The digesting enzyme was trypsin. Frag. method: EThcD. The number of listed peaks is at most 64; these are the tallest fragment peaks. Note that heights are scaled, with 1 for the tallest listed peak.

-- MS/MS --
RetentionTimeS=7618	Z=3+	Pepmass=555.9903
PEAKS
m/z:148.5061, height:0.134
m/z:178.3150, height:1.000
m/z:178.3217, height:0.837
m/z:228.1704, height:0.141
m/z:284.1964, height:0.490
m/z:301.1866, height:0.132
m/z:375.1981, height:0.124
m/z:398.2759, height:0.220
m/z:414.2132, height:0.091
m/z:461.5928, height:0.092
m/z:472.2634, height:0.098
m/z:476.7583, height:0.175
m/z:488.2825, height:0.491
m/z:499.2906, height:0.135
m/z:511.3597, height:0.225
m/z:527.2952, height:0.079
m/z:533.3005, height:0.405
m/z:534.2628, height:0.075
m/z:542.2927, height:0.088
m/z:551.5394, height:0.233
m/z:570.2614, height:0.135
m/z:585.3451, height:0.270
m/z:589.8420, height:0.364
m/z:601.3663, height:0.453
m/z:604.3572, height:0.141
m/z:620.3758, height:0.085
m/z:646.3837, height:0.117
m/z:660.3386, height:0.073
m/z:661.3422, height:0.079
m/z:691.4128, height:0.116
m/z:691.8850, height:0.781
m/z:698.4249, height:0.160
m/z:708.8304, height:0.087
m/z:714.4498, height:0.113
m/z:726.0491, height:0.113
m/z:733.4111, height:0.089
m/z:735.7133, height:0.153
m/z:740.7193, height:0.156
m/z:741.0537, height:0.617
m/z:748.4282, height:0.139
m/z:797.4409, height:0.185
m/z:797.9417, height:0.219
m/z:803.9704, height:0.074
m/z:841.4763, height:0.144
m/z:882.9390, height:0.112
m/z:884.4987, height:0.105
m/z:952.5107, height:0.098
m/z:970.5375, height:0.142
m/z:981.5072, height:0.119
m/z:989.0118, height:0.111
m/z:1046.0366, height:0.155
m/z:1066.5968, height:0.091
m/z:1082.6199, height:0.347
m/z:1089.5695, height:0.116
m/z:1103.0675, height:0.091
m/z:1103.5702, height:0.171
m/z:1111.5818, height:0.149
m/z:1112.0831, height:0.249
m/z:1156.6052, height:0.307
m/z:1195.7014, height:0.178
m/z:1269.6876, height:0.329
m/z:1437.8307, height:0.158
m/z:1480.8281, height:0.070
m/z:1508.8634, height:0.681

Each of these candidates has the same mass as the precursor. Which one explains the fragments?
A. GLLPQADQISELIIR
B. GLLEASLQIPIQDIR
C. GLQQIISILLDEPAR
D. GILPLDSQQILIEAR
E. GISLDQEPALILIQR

Selected: D, GILPLDSQQILIEAR. Matched b, y, c and z ions stand at 6 for A, 4 for B, 5 for C, 21 for D and 2 for E.

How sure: firm
Fragment assignments: 284.1964 b3, 301.1866 y5 2+, 375.1981 y3, 398.2759 c4, 461.5928 y12 3+, 472.2634 z4, 488.2825 y4, 499.2906 y13 3+, 511.3597 c5, 585.3451 z5, 601.3663 y5, 691.8850 y12 2+, 698.4249 z6, 714.4498 y6, 748.4282 y13 2+, 841.4763 c8, 952.5107 b9, 1082.6199 c10, 1156.6052 z10, 1195.7014 c11, 1269.6876 z11, 1437.8307 c13, 1480.8281 z13+H, 1508.8634 c14